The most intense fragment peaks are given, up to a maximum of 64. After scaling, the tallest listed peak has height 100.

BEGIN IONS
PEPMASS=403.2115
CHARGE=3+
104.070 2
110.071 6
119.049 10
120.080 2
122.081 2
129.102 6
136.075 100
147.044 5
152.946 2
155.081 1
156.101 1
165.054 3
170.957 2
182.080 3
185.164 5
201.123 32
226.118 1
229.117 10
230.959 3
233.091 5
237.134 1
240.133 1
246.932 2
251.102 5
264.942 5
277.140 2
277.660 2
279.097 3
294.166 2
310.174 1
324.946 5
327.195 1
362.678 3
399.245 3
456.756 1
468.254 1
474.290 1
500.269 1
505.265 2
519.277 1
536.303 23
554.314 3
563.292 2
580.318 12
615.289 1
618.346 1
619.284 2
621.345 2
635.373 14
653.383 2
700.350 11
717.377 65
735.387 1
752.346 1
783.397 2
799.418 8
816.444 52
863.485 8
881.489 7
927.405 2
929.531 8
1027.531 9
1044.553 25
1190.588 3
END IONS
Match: YDIVHRNKY
Estimated confidence: near certain
Chemical formula: C55H82N16O15
Calculated mass: 1206.6146 Da
From protein: Dermatan-sulfate epimerase (DSE, Q9UL01)
Location: 428-436
Order not shown by the fragments: R6-N7
Fragment ions:
110.071: immonium H
136.075: immonium Y
182.080: y1
201.123: internal DI-CO
229.117: internal DI
237.134: internal VH
251.102: a2
279.097: b2
294.166: internal HR
310.174: y2
399.245: internal RNK
456.756: y7-NH3 2+
505.265: b8-NH3 2+
536.303: internal HRNK
563.292: y4-NH3
580.318: y4
700.350: y5-NH3
717.377: y5
799.418: y6-NH3
816.444: y6
929.531: y7
1027.531: y8-NH3
1044.553: y8

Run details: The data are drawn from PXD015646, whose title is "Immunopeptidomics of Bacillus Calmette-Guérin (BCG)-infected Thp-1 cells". The sample: organism: Homo sapiens infected with Mycobacterium bovis BCG; strain: THP-1; material: macrophage-like cells (PMA-differentiated); treatment: infection with BCG-GFP; extract: HLA class I-bound peptides (W6/32 immunoprecipitation); fraction: pooled odd HPLC fractions. The samples were not digested with a protease. The mass spectrometer used for acquisition was Orbitrap Fusion Lumos.